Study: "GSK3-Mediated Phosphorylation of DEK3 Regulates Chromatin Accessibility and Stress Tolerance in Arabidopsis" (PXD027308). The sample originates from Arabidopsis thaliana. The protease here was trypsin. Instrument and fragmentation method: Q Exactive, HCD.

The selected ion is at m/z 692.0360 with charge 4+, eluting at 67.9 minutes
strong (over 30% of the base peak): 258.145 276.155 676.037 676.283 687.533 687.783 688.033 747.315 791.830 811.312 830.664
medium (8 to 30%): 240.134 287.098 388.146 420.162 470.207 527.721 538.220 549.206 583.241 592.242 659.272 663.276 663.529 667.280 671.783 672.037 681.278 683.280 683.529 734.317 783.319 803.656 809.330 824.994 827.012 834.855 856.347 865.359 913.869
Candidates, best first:
1. DGNTGDIKEEGTLVDEDKGTDM[Oxidation]DEK + a calcium ion in place of two protons (+37.947 Da) (site open), 0.40
Measured neutral mass: 2764.115 Da
Peak labels: 276.155 y2 +EK; 538.220 y4 +M[Oxidation]D; 811.312 y7 +GTD; 470.207 y8++ +K; 527.721 y9++ +D; 592.242 y10++ +E; 827.012 y22+++; 663.276 y24++++ +GN; 287.098 b3 +DGN; 388.146 b4 +T; 549.206 b10++; 734.317 b14++; 791.830 b15++ +D; 856.347 b16++ +E; 913.869 b17++ +D; 830.664 b23+++; 258.145 y2-H2O; 583.241 y10-H2O++; 747.315 y13-NH3++; 783.319 b15-NH3++; 676.037 precursor-CH4SO++++; 687.533 precursor-H2O++++; 687.783 precursor-NH3++++; 663.529 y24++++ 13C; 676.283 precursor-CH4SO++++ 13C; 688.033 precursor-NH3++++ 13C